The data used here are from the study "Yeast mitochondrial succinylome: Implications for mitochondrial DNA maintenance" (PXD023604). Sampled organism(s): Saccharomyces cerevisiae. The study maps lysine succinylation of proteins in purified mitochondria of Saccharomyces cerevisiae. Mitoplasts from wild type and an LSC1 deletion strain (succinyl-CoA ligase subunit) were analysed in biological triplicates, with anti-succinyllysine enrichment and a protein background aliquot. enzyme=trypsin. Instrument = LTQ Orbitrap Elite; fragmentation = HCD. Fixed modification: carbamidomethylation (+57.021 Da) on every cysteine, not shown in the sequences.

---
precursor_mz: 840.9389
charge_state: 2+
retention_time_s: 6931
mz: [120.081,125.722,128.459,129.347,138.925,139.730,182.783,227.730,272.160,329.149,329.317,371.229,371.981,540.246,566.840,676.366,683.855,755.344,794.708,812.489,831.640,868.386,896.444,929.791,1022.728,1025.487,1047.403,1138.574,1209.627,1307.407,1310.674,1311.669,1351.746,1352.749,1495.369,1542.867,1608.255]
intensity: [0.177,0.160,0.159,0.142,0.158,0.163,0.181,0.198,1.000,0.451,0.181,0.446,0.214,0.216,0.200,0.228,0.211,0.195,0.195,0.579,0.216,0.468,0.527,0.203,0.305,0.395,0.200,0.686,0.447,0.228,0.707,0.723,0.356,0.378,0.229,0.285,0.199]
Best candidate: SIAVTALESESKFAK(+100.02) (very weak); else SIAVTALESESK(+100.02)FAK (very weak)
Positional isomers that this scan does not fully resolve.
Measured neutral mass: 1679.863 Da
Labelled peaks under the best match:
272.160	b3
1311.669	y11 M+1
1310.674	y11
1138.574	y9
896.444	y7
371.229	b4
1025.487	y8
120.081	imm(F)